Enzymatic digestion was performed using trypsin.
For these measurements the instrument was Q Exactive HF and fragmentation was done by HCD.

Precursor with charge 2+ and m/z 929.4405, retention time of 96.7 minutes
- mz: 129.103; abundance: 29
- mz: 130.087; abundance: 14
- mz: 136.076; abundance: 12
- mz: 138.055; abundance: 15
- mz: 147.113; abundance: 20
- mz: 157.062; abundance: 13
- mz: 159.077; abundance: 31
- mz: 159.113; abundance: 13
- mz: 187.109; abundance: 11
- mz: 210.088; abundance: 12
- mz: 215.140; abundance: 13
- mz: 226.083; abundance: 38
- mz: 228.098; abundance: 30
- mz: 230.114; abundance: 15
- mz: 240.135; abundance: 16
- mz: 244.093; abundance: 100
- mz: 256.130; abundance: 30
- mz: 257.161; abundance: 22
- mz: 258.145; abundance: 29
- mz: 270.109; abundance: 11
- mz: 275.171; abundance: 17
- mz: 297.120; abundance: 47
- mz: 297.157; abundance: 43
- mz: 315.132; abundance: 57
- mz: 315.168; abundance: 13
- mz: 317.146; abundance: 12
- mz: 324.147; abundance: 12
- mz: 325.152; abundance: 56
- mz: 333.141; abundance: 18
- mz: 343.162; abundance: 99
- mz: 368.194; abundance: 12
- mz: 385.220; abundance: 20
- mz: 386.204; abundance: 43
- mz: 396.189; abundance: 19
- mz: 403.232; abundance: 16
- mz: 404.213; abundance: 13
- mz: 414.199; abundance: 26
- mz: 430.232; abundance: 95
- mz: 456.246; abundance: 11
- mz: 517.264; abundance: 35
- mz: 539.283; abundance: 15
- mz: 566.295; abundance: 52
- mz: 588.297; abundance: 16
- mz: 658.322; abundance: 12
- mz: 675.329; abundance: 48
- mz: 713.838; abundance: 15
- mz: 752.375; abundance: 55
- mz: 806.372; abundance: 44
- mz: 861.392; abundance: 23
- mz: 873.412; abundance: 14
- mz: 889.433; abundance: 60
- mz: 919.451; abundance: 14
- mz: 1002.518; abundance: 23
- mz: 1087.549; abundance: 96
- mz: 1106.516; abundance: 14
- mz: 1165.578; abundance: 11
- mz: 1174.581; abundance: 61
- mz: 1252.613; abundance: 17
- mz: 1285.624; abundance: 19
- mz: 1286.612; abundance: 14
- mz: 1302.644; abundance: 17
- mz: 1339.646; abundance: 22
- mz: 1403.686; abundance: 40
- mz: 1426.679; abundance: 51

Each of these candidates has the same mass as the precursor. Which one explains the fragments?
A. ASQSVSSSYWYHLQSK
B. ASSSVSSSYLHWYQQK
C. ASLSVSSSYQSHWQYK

B, namely ASSSVSSSYLHWYQQK. A count of matched b and y ions gives 2 for A, 15 for B and 2 for C.

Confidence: very high, 99%
Annotation: y(1) at 147.113; y(2) at 275.171; y(3) at 403.232; y(4) at 566.295; y(5) at 752.375; y(6) at 889.433; y(7) at 1002.518; y(8) at 1165.578; y(9) at 1252.613; y(10) at 1339.646; y(11) at 1426.679; y(11)^2+ at 713.838; b(2) at 159.077; b(4) at 333.141; b(11) at 1106.516; y(1)-18 at 129.103; y(1)-17 at 130.087; y(2)-18 at 257.161; y(2)-17 at 258.145; y(3)-18 at 385.220; y(3)-17 at 386.204; b(3)-18 at 228.098; b(4)-18 at 315.132; b(5)-18 at 414.199; imm. Y at 136.076